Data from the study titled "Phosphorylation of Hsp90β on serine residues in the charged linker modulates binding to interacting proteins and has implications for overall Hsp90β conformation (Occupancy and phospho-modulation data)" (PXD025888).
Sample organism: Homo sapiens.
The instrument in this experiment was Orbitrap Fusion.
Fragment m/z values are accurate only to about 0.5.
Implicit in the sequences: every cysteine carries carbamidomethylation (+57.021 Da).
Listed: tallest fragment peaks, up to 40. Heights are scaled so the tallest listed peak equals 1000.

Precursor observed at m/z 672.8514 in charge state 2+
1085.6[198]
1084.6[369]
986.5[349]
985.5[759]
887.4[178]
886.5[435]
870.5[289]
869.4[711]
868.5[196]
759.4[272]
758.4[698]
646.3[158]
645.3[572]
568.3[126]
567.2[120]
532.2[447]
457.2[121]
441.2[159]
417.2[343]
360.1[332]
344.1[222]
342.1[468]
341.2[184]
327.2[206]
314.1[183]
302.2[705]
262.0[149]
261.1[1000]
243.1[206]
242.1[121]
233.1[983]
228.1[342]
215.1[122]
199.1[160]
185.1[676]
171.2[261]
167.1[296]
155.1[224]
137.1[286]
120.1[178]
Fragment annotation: y1+ +K(+8) (155.1) | y2+ +F (302.2) | y3+ +D (417.2) | y4+ +D (532.2) | y5+ +L (645.3) | y6+ +L (758.4) | y7+ +Q (886.5) | y8+ +V (985.5) | y9+ +V (1084.6) | b2+ +EM (261.1) | b3+ +V (360.1) | y1-H2O+ (137.1) | y5-H2O++ (314.1) | y7-H2O+ (868.5) | y7-NH3+ (869.4) | b2-H2O+ (243.1) | b3-H2O+ (342.1) | b4-H2O+ (441.2) | a2+ (233.1) | imm F (120.1) | y5+ isotope (646.3) | y6+ isotope (759.4) | y7-NH3+ isotope (870.5) | y7+ isotope (887.4) | y8+ isotope (986.5) | y9+ isotope (1085.6)
Proposed sequence: EMVVQLLDDFK(+8)
Probability correct: 0.99
Modifications: a heavy SILAC label on K11; Monoisotopic mass: 1343.6886 Da; Bond coverage: 9 of 10; Source protein: SRSF protein kinase 1 (SRPK1, Q96SB4); Species: Homo sapiens; Precursor neutral mass: 1343.688 Da; Stretches of unproven order: E1-M2